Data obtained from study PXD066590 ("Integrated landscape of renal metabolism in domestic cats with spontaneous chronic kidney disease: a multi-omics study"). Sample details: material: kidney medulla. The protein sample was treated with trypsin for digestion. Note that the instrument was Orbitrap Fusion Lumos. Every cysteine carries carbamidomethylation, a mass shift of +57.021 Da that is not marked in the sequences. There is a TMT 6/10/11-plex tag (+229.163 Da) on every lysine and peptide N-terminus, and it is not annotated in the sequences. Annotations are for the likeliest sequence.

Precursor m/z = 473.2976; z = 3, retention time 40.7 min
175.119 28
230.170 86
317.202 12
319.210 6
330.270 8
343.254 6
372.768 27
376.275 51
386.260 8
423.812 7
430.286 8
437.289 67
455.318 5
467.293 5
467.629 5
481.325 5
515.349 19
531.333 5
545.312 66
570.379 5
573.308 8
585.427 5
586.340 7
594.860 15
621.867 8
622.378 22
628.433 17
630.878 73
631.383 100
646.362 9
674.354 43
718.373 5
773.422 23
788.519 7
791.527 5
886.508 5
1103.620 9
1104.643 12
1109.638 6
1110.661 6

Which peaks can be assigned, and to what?
y1 at 175.119, whole tag at 230.170, b1 at 317.202, y4^2 at 372.768, b2 at 430.286, y5^2 at 437.289, precursor-H2O^3 at 467.293, precursor-H2O^3 iso1 at 467.629, y2-NH3 at 515.349, b3 at 545.312, y3-NH3 at 628.433, a4 at 646.362, b4 at 674.354, b5 at 773.422, b6 at 886.508

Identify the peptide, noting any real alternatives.
SLDEVIKR
Probability: 99%